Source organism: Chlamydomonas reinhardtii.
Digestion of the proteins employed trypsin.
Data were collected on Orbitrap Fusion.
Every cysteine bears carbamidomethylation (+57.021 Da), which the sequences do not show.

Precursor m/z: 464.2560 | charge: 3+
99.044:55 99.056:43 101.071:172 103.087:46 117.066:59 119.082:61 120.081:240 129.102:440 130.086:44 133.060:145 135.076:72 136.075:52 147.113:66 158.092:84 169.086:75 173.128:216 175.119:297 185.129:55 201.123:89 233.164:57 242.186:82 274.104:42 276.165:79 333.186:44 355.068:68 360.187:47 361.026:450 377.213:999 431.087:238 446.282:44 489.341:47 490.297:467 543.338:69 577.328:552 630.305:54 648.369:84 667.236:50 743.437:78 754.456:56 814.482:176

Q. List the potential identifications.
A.
1) LKDLTGDASITTR (prob. 98%)

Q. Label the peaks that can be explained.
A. y3+ 377.213, y5+ 577.328, y4+ 490.297, y1+ 175.119, int(SI-CO) 173.128, int(SI) 201.123, y1-NH3+ 158.092, y6+ 648.369, b2+ 242.186, y2+ 276.165, y3-NH3+ 360.187, int(TGD) 274.104

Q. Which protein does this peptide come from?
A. Activator of Hsp90 ATPase AHSA1-like N-terminal domain-containing protein (CHLRE_08g358539v5, A0A2K3DG66), residues 70 to 82.

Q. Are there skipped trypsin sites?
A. Total missed: 1 (after K2).